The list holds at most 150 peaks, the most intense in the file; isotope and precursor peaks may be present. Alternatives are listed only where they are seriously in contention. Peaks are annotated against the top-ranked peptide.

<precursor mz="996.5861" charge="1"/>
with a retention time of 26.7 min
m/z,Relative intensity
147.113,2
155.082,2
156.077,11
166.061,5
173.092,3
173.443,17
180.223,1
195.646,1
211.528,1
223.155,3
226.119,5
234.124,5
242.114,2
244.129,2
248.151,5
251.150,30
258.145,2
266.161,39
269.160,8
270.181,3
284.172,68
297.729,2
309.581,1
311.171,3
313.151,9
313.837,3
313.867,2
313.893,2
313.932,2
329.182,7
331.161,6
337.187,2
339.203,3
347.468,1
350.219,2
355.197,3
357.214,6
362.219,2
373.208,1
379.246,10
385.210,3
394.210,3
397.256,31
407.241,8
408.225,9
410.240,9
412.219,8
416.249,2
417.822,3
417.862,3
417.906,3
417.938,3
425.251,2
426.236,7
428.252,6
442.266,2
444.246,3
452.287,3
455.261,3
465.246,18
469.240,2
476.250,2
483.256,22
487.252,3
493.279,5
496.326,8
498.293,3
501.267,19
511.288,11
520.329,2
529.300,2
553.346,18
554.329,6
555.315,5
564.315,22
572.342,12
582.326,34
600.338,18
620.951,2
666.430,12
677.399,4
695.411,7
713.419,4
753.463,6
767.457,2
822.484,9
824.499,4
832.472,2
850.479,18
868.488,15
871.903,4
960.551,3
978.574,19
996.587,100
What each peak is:
ion	m/z
prec	996.587
y2	284.172
y2-H2O	266.161
b7-H2O	582.326
y3	397.256
IH internal	251.150
b6-H2O	483.256
b6	501.267
prec-H2O	978.574
b7	600.338
b9	850.479
y5	553.346
y6	666.430
a7	572.342
y3-H2O	379.246
a9	822.484
GVIH internal	407.241
y4	496.326
b8-H2O	695.411
b5-H2O	426.236
ASLG internal	329.182
SLGV internal	357.214
y7	753.463
b4	331.161
b8	713.419
y8	824.499
LGV internal	270.181
b5	444.246
b2	173.092
IH-CO internal	223.155
b9-H2O	832.472
y1	147.113
SLG internal	258.145
a5	416.249
b3	244.129
VIH internal	350.219
TASL internal	373.208
Match: ATASLGVIHK (very strong)
Modified residues: none; Chemical formula: C44H77N13O13; Calculated mass: 995.5764 Da; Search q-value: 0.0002; Taxon: Homo sapiens; Order not shown by the fragments: A1-T2

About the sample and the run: Biological source: Homo sapiens. These are peptides measured without any protease digest. Run on Orbitrap Fusion.